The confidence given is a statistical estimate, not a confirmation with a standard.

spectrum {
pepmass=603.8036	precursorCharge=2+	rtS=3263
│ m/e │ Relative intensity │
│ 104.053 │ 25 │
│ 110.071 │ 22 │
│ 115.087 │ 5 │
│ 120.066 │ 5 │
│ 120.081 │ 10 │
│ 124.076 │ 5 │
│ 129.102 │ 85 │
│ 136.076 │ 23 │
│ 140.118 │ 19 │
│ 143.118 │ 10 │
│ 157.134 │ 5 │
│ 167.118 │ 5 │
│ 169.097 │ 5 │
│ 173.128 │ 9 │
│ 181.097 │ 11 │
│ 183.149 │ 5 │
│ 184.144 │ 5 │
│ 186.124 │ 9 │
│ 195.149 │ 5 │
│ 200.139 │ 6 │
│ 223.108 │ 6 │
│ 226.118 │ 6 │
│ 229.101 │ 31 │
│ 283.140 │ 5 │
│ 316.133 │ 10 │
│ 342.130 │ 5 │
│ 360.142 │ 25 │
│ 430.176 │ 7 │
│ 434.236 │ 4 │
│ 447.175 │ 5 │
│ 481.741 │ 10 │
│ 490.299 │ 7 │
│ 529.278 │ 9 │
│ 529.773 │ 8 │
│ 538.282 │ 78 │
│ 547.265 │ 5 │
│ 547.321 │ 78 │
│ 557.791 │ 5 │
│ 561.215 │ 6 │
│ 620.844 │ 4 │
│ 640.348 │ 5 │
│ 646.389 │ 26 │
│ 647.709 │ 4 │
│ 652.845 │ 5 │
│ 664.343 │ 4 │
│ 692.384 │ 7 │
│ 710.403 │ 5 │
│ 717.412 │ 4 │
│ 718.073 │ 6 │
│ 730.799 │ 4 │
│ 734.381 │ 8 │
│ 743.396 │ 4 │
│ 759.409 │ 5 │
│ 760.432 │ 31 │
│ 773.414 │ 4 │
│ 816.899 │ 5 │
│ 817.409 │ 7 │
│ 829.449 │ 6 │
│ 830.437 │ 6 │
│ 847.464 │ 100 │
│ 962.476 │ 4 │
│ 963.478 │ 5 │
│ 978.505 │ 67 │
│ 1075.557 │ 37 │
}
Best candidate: MPMSNVGTTRL (99%)
Mods: none
Precursor mass error: +2.5 ppm
Matched intensity: 60%
Cleavages seen: 7 of 10
Source protein: B-cell CLL/lymphoma 9-like protein (BCL9L, Q86UU0)
Residues: 877-887
Protein's organism: Homo sapiens
Residues whose order the peaks leave open: T8-L11
Peak labels: 104.053 -> immonium M, 229.101 -> b2, 316.133 -> PMS internal, 342.130 -> b3-H2O, 360.142 -> b3, 430.176 -> PMSN internal, 447.175 -> b4, 490.299 -> y4, 529.278 -> y10-H2O 2+, 529.773 -> y10-NH3 2+, 538.282 -> y10 2+, 547.321 -> y5, 561.215 -> b5, 646.389 -> y6, 760.432 -> y7, 829.449 -> y8-H2O, 830.437 -> y8-NH3, 847.464 -> y8, 978.505 -> y9, 1075.557 -> y10

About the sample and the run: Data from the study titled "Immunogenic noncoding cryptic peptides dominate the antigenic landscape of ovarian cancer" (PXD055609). The sample was prepared from Homo sapiens. Recorded for this sample: clinical group: metastatic ovarian cancer; extract: HLA class I immunopeptidome. The peptides under study were measured in the absence of a protease digestion step. Mass spectrometer Orbitrap Eclipse, fragmentation HCD.